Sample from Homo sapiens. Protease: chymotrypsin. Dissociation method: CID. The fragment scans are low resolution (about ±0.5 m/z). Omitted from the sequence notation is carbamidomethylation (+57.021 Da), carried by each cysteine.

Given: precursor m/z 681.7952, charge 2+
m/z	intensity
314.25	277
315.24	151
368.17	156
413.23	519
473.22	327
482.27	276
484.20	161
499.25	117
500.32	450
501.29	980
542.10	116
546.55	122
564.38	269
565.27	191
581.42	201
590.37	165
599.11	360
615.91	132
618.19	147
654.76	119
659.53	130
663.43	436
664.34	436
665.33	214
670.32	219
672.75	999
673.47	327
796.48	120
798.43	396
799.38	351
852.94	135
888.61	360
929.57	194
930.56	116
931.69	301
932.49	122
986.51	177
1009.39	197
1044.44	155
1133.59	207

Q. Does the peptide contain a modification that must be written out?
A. No reportable modification.

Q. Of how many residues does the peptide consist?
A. A total of 12 residues.

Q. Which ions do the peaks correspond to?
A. 564.38 -> y5; 798.43 -> y7 +PH; 929.57 -> y8 +M; 1044.44 -> y9 +D; 565.27 -> b5; 1009.39 -> b9; 672.75 -> prec-H2O++; 930.56 -> y8 M+1

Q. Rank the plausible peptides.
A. CGTDMPHPITSF
How sure: 0.99

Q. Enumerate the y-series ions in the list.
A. y5, y7, y8 and y9.

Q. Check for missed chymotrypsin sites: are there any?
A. No site was missed.